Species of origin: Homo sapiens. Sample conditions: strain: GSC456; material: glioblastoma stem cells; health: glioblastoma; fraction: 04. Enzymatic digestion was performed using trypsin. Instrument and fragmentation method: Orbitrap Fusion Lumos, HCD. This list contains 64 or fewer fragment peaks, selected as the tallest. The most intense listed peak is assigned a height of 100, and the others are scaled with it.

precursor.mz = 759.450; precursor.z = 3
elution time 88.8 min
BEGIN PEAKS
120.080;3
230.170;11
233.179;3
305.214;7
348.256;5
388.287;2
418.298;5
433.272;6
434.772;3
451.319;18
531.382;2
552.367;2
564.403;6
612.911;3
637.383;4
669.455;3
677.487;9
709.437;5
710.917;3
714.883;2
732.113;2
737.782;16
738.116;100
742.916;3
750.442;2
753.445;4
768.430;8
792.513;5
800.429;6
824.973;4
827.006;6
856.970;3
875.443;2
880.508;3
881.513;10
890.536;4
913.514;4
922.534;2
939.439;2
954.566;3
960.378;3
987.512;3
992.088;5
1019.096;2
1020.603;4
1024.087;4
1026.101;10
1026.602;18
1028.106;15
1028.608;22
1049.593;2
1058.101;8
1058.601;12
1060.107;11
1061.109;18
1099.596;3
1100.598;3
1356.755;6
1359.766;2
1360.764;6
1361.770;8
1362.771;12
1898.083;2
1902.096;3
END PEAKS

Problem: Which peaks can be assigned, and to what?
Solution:
451.32  y1
564.40  y2
677.49  y3
792.51  y4
612.91  y5^2
669.46  y6^2
922.53  y10^2
433.27  b1
939.44  b5
742.92  b7^2
800.43  b8^2
856.97  b9^2
913.51  b10^2
890.54  y10-CH4SO^2
875.44  b5-CH4SO
738.12  parent-CH4SO^3
753.45  parent-H2O^3
305.21  cleaved tag

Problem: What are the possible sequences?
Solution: (tmtpro)-QTM(ox)EELK(tmtpro)DLLK(tmtpro) [99%]

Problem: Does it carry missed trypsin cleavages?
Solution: The count is 1, after K7.

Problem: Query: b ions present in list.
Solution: b1, b5, b7, b8, b9 and b10.